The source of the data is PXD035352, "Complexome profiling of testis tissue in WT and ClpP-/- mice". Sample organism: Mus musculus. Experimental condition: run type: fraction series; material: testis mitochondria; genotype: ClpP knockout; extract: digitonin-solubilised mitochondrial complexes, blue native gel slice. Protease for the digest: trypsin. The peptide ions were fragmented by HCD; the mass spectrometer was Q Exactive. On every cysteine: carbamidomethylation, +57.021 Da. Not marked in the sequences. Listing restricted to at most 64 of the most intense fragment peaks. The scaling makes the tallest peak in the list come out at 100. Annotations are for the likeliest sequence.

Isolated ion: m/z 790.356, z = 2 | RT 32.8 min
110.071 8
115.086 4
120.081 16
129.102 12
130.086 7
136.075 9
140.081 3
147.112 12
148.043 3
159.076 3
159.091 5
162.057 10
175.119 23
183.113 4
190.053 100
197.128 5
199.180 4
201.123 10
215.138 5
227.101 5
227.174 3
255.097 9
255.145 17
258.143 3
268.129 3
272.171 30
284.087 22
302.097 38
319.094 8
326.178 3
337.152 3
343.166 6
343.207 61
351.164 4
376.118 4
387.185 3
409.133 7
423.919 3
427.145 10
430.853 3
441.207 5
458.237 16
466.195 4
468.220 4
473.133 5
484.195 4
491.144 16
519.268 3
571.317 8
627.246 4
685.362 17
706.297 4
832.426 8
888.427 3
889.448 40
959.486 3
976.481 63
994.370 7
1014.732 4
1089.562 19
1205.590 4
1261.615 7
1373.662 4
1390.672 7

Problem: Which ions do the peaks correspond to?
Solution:
F immonium	120.081
a1	162.057
y1	175.119
int(LS-H2O)	183.113
b1	190.053
int(LS)	201.123
b2-CH4SO	255.097
y2-NH3	255.145
int(LSG)	258.143
y2	272.171
int(EGD-H2O)	284.087
int(EGD)	302.097
b2	319.094
y3-NH3	326.178
y3	343.207
b3	376.118
b4-CH4SO	427.145
y4-NH3	441.207
y4	458.237
b4-H2O	473.133
b4	491.144
y5	571.317
y6	685.362
y7	832.426
y8	889.448
y9	976.481
y10	1089.562
y12	1261.615
y13	1390.672

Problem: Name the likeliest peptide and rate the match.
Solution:
1. [Acetyl]-M[Oxidation]EGDLSGFNIDAPR	0.99